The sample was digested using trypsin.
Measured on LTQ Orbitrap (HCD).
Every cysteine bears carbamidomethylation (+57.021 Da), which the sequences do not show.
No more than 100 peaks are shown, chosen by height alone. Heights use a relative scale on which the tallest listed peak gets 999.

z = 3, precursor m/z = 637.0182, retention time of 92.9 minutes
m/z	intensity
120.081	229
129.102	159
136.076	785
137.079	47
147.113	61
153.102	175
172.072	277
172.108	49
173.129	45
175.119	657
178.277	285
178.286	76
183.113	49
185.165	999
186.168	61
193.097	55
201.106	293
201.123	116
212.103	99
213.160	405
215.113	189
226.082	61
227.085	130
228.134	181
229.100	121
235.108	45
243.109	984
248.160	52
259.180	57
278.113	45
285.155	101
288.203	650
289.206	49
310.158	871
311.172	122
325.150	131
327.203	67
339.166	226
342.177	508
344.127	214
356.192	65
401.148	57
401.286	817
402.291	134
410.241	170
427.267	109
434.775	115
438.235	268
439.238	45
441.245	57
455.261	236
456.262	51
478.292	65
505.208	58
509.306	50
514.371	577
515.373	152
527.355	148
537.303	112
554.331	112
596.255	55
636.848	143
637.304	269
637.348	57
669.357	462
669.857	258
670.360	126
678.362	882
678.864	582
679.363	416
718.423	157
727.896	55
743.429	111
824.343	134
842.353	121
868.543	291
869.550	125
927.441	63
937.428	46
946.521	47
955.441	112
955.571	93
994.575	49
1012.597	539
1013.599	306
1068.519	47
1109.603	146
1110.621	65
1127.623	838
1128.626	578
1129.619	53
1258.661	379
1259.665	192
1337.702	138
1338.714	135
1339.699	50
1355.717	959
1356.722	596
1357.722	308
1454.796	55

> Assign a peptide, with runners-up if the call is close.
{"VLNGAVPMDGSK(bio)ILLR": "highly likely, 90%"}

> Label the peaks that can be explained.
185.165  a2
243.109  int(NGA)
1355.717  y10
678.362  y10^2
1127.623  y8
401.286  y3
175.119  y1
288.203  y2
1356.722  y10 isotope
678.864  y10^2 isotope
1128.626  y8 isotope
514.371  y4
1012.597  y7
342.177  int(NGAV)
669.357  y10-18^2
679.363  y10^2 2nd isotope
213.160  b2
1258.661  y9
1357.722  y10 2nd isotope
1013.599  y7 isotope
201.106  int(PM-28)
868.543  y5
172.072  int(NG)
438.235  b5-17
669.857  y10-18^2 isotope
455.261  b5
344.127  int(PMD)
1259.665  y9 isotope
228.134  int(LN)
515.373  y4 isotope
1109.603  y8-18
1337.702  y10-18
1338.714  y10-18 isotope
402.291  y3 isotope
670.360  y10-18^2 2nd isotope
869.550  y5 isotope
229.100  int(PM)
842.353  int(PMDGSK(bio))
434.775  y5^2
554.331  b6
537.303  b6-17
427.267  a5
285.155  int(LNG)
955.571  y6
327.203  b3
478.292  y6^2
356.192  int(LNGA)
186.168  a2 isotope
401.148  int(PMDG)
727.896  y11^2
1454.796  y11
456.262  b5 isotope
289.206  y2 isotope
439.238  b5-17 isotope

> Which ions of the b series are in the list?
b2, b3, b5 and b6.